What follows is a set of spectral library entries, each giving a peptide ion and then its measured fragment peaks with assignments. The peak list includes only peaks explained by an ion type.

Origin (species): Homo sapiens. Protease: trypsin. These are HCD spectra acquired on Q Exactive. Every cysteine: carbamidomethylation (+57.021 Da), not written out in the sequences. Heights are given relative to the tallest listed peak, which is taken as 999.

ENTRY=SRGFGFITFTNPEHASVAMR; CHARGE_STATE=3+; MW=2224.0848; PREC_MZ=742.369
Ion m/z   I(rel)    Ion
110.07    353       imm(H)
120.08    555       imm(F)
175.12    207       y1
199.11    76        int PE-CO
209.10    78        int HA
216.10    51        int TN
221.13    70        int TF-CO
227.10    73        int PE
227.11    55        b2-NH3
231.11    57        int TF-H2O
249.12    97        int TF
364.16    51        int PEH
377.20    120       y3
386.20    424       y7(2+)
424.72    125       b8-H2O(2+)
433.73    125       b8(2+)
476.26    59        y4
490.24    83        y9-H2O(2+)
498.26    52        b9-H2O(2+)
499.25    490       y9(2+)
556.27    78        y10(2+)
563.30    370       y5
634.33    646       y6
652.32    307       b6
719.34    132       b13-NH3(2+)
736.36    51        prec-H2O(3+)
736.70    146       prec-NH3(3+)
737.41    61        a7
765.40    399       b7
771.39    799       y7
796.38    64        b14(2+)
831.90    60        b15(2+)
832.41    67        b15(2+) iso1
838.46    53        a8
848.44    223       b8-H2O
866.45    374       b8
882.42    101       y8-H2O
900.43    207       y8
979.47    65        y9-H2O
985.52    115       a9
997.49    999       y9
1013.52   171       b9
1086.57   72        a10
1096.55   105       b10-H2O
1111.53   241       y10
1114.57   166       b10
1200.61   139       a11
1211.58   61        b11-NH3
1212.58   201       y11
1228.61   530       b11
1359.64   66        y12
1426.70   87        a13
1454.71   236       b13
Estimated confidence: confident

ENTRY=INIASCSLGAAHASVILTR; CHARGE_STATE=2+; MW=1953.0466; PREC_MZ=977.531
Ion m/z   I(rel)    Ion
110.07    39        imm(H)
175.12    177       y1
200.14    193       a2
211.11    63        b2-NH3
228.13    843       b2
276.17    85        y2
299.17    90        int NIA
341.22    268       b3
386.20    58        int NIAS
389.25    158       y3
412.25    94        b4
499.29    49        b5
502.33    165       y4
601.40    52        y5
648.38    42        y13(2+)
688.44    177       y6
728.39    49        y14(2+)
746.35    58        b7
759.47    264       y7
771.91    175       y15(2+)
807.42    241       y16(2+)
896.53    455       y8
920.98    83        y18(2+)
967.57    412       y9
1038.60   278       y10
1095.62   999       y11
1195.59   88        b12
1208.71   288       y12
1266.63   62        b13
1295.74   414       y13
1353.67   42        b14
1452.74   45        b15
1455.77   326       y14
1542.80   503       y15
1565.82   69        b16
1613.84   299       y16
Estimated confidence: confident

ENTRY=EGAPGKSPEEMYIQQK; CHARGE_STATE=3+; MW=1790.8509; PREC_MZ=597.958
Ion m/z   I(rel)    Ion
102.06    309       a1
104.05    406       imm(M)
129.07    146       int GA
129.10    737       y1-H2O
130.09    132       y1-NH3
136.08    514       imm(Y)
147.11    246       y1
169.06    538       b2-H2O
185.09    112       int SP
186.12    252       int GK
187.07    685       b2
240.10    145       b3-H2O
257.16    183       y2-H2O
258.11    174       b3
258.14    256       y2-NH3
275.17    245       y2
283.18    527       int PGK
370.21    413       int IQQ
385.22    321       y3-H2O
386.20    365       y3-NH3
403.23    265       y3
512.26    291       y13(3+)
516.31    670       y4
596.30    211       int PGKSPE
609.30    338       b7-H2O
679.38    999       y5
719.35    158       y12(2+)
767.88    494       y13(2+)
803.41    430       y14(2+)
810.42    424       y6
835.39    183       b9-H2O
939.46    334       y7
964.43    214       b10-H2O
1165.55   613       y9
1252.59   303       y10
Estimated confidence: confident

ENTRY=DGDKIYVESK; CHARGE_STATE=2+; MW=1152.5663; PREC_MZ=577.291
Ion m/z   I(rel)    Ion
102.06    81        imm(E)
129.10    999       y1-H2O
130.09    187       y1-NH3
136.08    291       imm(Y)
147.11    255       y1
173.06    63        b2
216.13    125       y2-H2O
234.14    574       y2
288.08    32        b3
345.18    177       y3-H2O
363.19    97        y3
416.18    93        b4
433.75    88        y7(2+)
462.25    100       y4
505.26    58        int IYVE
511.25    66        b5-H2O
519.78    176       y9(2+)
529.26    239       b5
568.78    32        prec-NH3(2+)
625.32    438       y5
692.32    130       b6
738.40    325       y6
791.39    88        b7
866.50    54        y7
920.44    101       b8
Estimated confidence: confident

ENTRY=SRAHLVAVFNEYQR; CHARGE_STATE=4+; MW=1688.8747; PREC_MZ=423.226
Ion m/z   I(rel)    Ion
102.06    135       imm(E)
110.07    23        imm(H)
120.08    964       imm(F)
136.08    392       imm(Y)
143.12    72        int VA-CO
158.09    26        b3(2+)
171.11    39        int VA
175.12    235       y1
226.62    50        b4(2+)
262.12    49        int FN
283.16    259       b5(2+)
285.17    32        y2-H2O
286.15    274       y2-NH3
303.18    539       y2
318.18    23        int AVF
332.70    415       b6(2+)
368.22    999       b7(2+)
417.75    236       b8(2+)
449.21    22        y3-NH3
452.24    322       b4
466.24    389       y3
491.28    35        b9(2+)
537.33    33        a5
565.32    188       b5
577.27    66        y4-H2O
595.28    157       y4
636.39    27        a6
664.39    104       b6
692.30    38        y5-NH3
707.43    53        a7
709.33    59        y5
735.42    333       b7
806.50    67        a8
834.49    193       b8
981.56    39        b9
Estimated confidence: confident

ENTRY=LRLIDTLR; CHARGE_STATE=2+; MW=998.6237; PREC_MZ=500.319
Ion m/z   I(rel)    Ion
112.09    79        imm(R-NH3)
158.09    166       y1-NH3
175.12    807       y1
253.17    452       b2-NH3
270.19    120       b2
271.18    61        y2-NH3
288.20    69        y2
366.25    92        b3-NH3
389.25    876       y3
435.26    81        y7-NH3(2+)
443.78    74        y7(2+)
491.31    73        prec-H2O(2+)
491.81    110       prec-NH3(2+)
496.36    69        b4
504.28    177       y4
611.39    999       b5
617.36    223       y5
694.42    68        b6-H2O
712.43    345       b6
730.44    622       y6
797.52    222       a7
825.52    191       b7
869.52    124       y7-NH3
Estimated confidence: confident